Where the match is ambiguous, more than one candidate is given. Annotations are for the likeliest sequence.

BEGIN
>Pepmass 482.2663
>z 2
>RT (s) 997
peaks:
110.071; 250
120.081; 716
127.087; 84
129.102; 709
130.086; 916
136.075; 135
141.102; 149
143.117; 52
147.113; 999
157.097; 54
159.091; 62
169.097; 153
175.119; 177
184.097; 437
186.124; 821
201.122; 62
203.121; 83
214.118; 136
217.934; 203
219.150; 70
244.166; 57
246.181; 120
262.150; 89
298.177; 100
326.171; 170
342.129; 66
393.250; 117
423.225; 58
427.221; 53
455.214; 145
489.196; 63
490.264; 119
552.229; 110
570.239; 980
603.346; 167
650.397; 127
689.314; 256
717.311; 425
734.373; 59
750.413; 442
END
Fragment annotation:
120.081	Imm-F
175.119	y1
186.124	a2
214.118	b2
262.150	y2
490.264	y3
603.346	y4
750.413	y5
Putative IDs:
#1 NVFLK(succ)SR 0.75
#2 something unlisted 0.25
Precursor neutral mass: 962.518 Da

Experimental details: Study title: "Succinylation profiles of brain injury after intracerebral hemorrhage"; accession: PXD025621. The sample originates from Mus musculus. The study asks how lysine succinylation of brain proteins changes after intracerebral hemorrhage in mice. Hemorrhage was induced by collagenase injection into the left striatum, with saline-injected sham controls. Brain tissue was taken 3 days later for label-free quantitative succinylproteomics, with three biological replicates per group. Experimental condition: strain: C57BL/6; material: brain tissue; treatment: sham (saline injection); time: 3 days after surgery; extract: succinyllysine-enriched peptides. Peptides were generated by digestion with trypsin. Fragmentation: HCD; instrument: Q Exactive HF.